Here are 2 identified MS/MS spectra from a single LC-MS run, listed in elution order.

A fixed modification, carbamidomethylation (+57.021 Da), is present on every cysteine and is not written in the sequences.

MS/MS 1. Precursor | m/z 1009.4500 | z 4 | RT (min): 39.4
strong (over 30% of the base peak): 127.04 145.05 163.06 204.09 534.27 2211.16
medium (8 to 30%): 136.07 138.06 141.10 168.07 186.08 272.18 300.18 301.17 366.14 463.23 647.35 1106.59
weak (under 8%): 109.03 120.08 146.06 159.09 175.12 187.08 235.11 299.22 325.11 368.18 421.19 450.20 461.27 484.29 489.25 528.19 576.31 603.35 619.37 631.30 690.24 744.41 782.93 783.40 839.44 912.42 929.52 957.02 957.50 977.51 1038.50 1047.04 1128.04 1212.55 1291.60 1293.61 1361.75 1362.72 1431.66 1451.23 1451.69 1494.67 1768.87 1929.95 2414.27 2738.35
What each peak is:
- 576.31: y10^2+
- 1361.75: y12 +PI
- 300.18: b2 +LW
- 463.23: b3 +Y
- 534.27: b4 +A
- 647.35: b5 +L
- 744.41: b6 +P
- 272.18: a2
- 138.06: HexNAc fragment
- 168.07: HexNAc-2H2O
- 186.08: HexNAc-H2O
- 204.09: HexNAc
- 366.14: HexHexNAc
- 528.19: Hex2HexNAc
- 2211.16: Y1
- 2414.27: Y2
- 2738.35: Y4
- 136.07: immonium Y
- 159.09: immonium W
Interpretation: LWYALPIAAYN[Glycan:HexNAc2Hex10]ETINKK (good, 90%)
Precursor error: +0.2 ppm | Taxon: Ornithodoros moubata | Precursor neutral mass: 4033.771 Da | Order taken from the database: L1-W2, A8-K17

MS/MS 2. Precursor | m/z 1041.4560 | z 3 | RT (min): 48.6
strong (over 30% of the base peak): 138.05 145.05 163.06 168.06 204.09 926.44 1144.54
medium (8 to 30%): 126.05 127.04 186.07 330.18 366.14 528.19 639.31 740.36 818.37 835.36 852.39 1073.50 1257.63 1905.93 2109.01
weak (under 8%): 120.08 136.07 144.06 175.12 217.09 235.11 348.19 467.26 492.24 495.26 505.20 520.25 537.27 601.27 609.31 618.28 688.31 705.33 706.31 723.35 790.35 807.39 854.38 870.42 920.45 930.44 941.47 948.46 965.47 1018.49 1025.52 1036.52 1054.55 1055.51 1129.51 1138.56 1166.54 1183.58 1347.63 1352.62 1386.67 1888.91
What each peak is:
- 175.12: y1 +R
- 537.27: y4 +TFN
- 870.42: y6 +FW
- 941.47: y7 +A
- 1054.55: y8 +I
- 235.11: b2 +FS
- 348.19: b3 +L
- 495.26: b4 +F
- 609.31: b5 +N
- 723.35: b6 +N
- 852.39: b7 +E
- 965.47: b8 +I
- 1036.52: b9 +A
- 1183.58: b10 +F
- 520.25: y4-NH3
- 330.18: b3-H2O
- 705.33: b6-H2O
- 706.31: b6-NH3
- 835.36: b7-NH3
- 948.46: b8-NH3
- 1018.49: b9-H2O
- 1166.54: b10-NH3
- 1352.62: b11-NH3
- 467.26: a4
- 138.05: HexNAc fragment
- 144.06: HexNAc fragment
- 168.06: HexNAc-2H2O
- 186.07: HexNAc-H2O
- 204.09: HexNAc
- 366.14: HexHexNAc
- 528.19: Hex2HexNAc
- 1905.93: Y0
- 2109.01: Y1
- 505.20: internal FNNE
- 120.08: immonium F
Interpretation: FSLFNNEIAFWTFN[Glycan:HexNAc2Hex5]R (good, 90%)
Precursor error: +0.7 ppm | Precursor neutral mass: 3121.346 Da | Order taken from the database: F1-S2, T12-N14

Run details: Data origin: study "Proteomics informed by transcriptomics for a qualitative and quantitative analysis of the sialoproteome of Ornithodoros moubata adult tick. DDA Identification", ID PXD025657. The sample analysed here came from Ornithodoros moubata. The sample: material: saliva; time: adult. Protease used: trypsin. Instrument of acquisition: TripleTOF 6600.